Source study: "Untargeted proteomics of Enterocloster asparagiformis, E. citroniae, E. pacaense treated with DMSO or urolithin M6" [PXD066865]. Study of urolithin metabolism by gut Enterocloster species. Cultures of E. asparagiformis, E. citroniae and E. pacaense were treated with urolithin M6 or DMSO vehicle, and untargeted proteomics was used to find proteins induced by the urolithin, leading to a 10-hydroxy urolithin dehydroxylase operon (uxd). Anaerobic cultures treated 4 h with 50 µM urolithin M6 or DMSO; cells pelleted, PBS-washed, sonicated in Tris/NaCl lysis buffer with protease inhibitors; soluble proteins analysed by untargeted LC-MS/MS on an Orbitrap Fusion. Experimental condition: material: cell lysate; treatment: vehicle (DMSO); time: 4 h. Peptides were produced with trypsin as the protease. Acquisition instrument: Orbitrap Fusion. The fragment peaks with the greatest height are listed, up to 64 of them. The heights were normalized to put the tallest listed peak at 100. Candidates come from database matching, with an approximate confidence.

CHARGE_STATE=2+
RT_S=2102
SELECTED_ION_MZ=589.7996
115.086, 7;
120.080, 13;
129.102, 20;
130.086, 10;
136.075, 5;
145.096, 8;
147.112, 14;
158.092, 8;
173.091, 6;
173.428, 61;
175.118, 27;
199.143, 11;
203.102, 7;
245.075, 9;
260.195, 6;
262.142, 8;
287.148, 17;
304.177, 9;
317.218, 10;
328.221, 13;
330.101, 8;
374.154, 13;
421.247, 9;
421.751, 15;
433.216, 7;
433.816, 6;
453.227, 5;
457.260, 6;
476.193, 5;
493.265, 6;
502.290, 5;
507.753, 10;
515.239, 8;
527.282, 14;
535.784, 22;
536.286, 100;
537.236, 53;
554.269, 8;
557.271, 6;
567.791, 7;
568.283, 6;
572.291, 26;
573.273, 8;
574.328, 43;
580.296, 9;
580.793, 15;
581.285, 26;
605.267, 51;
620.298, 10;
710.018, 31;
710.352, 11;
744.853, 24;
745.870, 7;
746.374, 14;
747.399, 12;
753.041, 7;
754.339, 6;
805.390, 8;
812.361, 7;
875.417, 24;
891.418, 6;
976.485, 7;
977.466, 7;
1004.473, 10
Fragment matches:
m/z 175.118: y1 +R
m/z 574.328: y5
m/z 746.374: y7 +GD
m/z 875.417: y8 +E
m/z 304.177: b2 +FR
m/z 433.216: b3 +E
m/z 605.267: b5 +GD
m/z 1004.473: b9
m/z 158.092: y1-NH3
m/z 507.753: y9-NH3++
m/z 287.148: b2-NH3
m/z 976.485: a9
m/z 580.793: precursor-H2O++
m/z 581.285: precursor-NH3++
m/z 120.080: immonium F
Likeliest peptide: FREGDTVQAR, 99%
Modifications: none
Calculated monoisotopic mass: 1177.5840 Da
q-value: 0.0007
Order not shown by the fragments: F1-R2, G4-D5, T6-A9